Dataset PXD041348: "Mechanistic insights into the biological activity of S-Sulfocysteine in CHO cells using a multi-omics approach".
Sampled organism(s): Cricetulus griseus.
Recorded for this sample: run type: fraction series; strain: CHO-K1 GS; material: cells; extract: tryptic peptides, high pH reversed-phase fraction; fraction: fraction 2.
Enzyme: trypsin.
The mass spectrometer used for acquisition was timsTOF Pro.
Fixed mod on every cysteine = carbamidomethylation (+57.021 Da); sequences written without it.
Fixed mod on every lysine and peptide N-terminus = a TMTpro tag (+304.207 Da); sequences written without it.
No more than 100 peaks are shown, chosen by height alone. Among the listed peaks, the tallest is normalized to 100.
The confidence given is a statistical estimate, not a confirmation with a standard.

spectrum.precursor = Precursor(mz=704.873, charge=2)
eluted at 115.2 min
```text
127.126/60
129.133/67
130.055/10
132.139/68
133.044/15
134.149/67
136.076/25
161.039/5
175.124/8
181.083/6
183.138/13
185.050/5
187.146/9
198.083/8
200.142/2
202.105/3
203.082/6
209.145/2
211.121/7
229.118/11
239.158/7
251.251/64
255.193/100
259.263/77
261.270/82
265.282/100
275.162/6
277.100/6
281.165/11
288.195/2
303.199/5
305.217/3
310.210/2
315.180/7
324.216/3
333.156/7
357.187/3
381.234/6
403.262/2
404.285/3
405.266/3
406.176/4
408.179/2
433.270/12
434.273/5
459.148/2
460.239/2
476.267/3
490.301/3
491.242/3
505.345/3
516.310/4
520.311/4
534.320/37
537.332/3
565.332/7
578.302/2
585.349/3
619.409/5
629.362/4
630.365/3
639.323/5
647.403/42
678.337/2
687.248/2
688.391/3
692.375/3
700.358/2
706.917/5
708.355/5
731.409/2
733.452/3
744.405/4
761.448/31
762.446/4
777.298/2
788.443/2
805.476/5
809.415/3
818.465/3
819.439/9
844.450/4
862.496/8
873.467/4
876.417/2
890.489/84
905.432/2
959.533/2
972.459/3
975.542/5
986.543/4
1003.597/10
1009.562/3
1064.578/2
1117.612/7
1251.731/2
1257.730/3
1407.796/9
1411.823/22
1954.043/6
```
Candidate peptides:
  QTLNELNCI (prob. 0.99)
Modified residues: only the fixed ones
Chemical formula: C53[13C]7H102N14[15N]2O20S
Intensity explained: 40%
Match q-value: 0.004
Precursor neutral mass: 1407.731 Da
Order not fixed by the main ion series: C8-I9
Matched peaks:
406.176 → y3
433.270 → b1
534.320 → b2
647.403 → b3
761.448 → b4
890.489 → b5
1117.612 → b7
516.310 → b2-H2O
873.467 → b5-NH3
986.543 → b6-NH3
619.409 → a3
733.452 → a4
862.496 → a5
133.044 → immonium C(cam)
127.126 → reporter ion
129.133 → reporter ion
132.139 → reporter ion
134.149 → reporter ion
434.273 → b1 isotope
762.446 → b4 isotope